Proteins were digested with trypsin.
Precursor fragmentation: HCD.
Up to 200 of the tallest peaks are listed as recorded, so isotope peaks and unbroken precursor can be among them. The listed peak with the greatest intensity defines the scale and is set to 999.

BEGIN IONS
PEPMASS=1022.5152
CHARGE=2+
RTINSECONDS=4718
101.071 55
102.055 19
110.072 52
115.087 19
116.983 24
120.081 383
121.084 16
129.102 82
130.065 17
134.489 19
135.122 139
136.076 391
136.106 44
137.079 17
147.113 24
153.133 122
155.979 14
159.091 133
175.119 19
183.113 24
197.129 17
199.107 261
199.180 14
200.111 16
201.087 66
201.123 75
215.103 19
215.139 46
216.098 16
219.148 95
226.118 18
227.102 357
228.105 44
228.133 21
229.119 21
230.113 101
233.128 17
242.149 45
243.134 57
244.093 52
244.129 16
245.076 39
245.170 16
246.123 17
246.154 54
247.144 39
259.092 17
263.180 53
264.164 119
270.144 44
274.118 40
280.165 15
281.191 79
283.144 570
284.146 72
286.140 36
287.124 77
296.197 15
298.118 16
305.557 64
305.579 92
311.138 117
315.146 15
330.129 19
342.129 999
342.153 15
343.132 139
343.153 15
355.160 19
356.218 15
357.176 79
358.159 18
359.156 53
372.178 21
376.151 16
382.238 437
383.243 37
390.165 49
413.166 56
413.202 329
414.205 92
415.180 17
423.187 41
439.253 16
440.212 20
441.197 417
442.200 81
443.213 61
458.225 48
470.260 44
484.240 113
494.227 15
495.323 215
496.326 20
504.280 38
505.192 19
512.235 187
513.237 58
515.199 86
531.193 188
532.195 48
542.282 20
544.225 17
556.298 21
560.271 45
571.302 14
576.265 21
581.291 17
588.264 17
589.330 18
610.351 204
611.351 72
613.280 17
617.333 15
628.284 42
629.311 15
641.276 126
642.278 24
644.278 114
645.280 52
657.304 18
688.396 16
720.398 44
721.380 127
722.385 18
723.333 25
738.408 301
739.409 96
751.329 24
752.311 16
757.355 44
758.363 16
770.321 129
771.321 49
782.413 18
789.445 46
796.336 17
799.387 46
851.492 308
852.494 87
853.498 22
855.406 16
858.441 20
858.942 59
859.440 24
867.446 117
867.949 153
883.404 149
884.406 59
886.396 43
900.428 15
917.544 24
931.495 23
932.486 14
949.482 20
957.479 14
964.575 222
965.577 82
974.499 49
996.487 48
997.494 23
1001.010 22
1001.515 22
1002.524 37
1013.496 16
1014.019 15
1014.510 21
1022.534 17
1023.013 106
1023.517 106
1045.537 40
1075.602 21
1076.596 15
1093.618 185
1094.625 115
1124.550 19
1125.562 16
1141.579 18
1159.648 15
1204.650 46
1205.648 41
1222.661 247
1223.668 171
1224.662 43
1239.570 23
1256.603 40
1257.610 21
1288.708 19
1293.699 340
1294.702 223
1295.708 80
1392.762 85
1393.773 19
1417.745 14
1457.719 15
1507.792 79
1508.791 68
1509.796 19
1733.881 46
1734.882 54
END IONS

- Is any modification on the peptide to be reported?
  Yes. Modification entry: a heavy SILAC label on K17.

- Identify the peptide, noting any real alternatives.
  {"FYPEDVAEELIQDITQK[Label:13C(6)]": "99%"}

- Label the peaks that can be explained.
  imm(Q) at 101.071, imm(E) at 102.055, imm(F) at 120.081, imm(F) 13C at 121.084, y1-H2O at 135.122, imm(Y) at 136.076, y1-NH3 at 136.106, imm(Y) 13C at 137.079, y1 at 153.133, int IT-H2O at 197.129, int PE-CO at 199.107, int PE-CO 13C at 200.111, int AE at 201.087, int DI-CO at 201.123, int DV at 215.103, int IT at 215.139, int QD-CO at 216.098, int PE at 227.102, int PE 13C at 228.105, int DI at 229.119, int TQ at 230.113, int IQ at 242.149, int EL at 243.134, int QD at 244.093, int ED at 245.076, int EE at 259.092, y2-H2O at 263.180, y2-NH3 at 264.164, y2 at 281.191, a2 at 283.144, a2 13C at 284.146, int DVA at 286.140, b2 at 311.138, int AEE at 330.129, int PED at 342.129, int PED 13C at 343.132, int ELI at 356.218, int IQD at 357.176, int EEL at 372.178, y3 at 382.238, y3 13C at 383.243, int YPE at 390.165, int EDVA at 415.180, int PEDV at 441.197, int PEDV 13C at 442.200, int AEEL at 443.213, int QDIT at 458.225, int LIQD at 470.260, y4 at 495.323, y4 13C at 496.326, int YPED at 505.192, int PEDVA at 512.235, int PEDVA 13C at 513.237, y5 at 610.351, y5 13C at 611.351, int PEDVAE at 641.276, int PEDVAE 13C at 642.278, y6-H2O at 720.398, y6-NH3 at 721.380, y6-NH3 13C at 722.385, a6 at 723.333, y6 at 738.408, y6 13C at 739.409, b6 at 751.329, y7 at 851.492, y7 13C at 852.494, y7 13C2 at 853.498, y15-H2O 2+ at 858.441, y15-NH3 2+ at 858.942, y15-NH3 2+ 13C at 859.440, y15 2+ at 867.446, y15 2+ 13C at 867.949, y8 at 964.575, y8 13C at 965.577, y9-H2O at 1075.602, y9-H2O 13C at 1076.596, y9 at 1093.618, y9 13C at 1094.625, y10-H2O at 1204.650, y10-H2O 13C at 1205.648, y10 at 1222.661, y10 13C at 1223.668, y10 13C2 at 1224.662, y11 at 1293.699, y11 13C at 1294.702, y11 13C2 at 1295.708, y12 at 1392.762, y12 13C at 1393.773, y13 at 1507.792, y13 13C at 1508.791, y13 13C2 at 1509.796, y15 at 1733.881, y15 13C at 1734.882

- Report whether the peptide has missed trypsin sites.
  It has none.

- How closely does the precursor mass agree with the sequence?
  m/z calculated: 1022.5145. Resulting error: +0.7 ppm.

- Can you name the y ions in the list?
  y1, y2, y3, y4, y5, y6, y7, y8, y9, y10, y11, y12, y13 and y15.

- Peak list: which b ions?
  b2 and b6.